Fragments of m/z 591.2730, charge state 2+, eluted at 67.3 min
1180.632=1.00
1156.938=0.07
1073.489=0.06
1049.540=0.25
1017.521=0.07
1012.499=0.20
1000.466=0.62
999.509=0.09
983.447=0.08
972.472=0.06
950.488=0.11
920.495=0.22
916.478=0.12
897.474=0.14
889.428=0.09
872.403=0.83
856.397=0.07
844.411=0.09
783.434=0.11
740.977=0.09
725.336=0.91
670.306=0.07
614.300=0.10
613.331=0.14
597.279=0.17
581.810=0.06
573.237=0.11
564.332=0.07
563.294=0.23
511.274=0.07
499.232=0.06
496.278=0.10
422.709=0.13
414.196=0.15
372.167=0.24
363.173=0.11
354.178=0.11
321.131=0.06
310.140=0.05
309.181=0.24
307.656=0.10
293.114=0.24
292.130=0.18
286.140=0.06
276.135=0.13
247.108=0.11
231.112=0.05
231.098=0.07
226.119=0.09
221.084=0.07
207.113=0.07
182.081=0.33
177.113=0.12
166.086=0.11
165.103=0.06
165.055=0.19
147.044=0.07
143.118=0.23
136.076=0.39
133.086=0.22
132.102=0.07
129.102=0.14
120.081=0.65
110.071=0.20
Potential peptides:
* SFHPQQFQY 99%
Mods: none | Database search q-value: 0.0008 | Precursor neutral mass: 1180.531 Da | Stretches of unproven order: S1-H3, P4-Q5
Explained peaks:
mz,ion
725.336,b6
872.403,b7
120.081,imm F
1000.466,b8
136.076,imm Y
182.081,y1
372.167,b3
293.114,y2-NH3
110.071,imm H
292.130,y2-H2O
597.279,b5
276.135,QF internal
354.178,PQQ internal
363.173,b6++
844.411,a7
226.119,PQ internal
207.113,a2
972.472,a8
310.140,y2
Probably co-isolated: GLDSSNLKTTF/2 at m/z 591.80, with y1 166.086, b3 286.140, y4 496.278, y8 897.474, b9 916.478, y9 1012.499, b10 1017.521

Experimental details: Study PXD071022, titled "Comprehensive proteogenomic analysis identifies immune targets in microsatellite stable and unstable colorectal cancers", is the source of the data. Sampled organism(s): Homo sapiens. Conditions of this sample: material: primary tumor tissue (colon); clinical group: mucinous adenocarcinoma; extract: HLA class I peptides (W6/32 immunoprecipitation). There was no protease digestion in this experiment. Recorded on Orbitrap Ascend.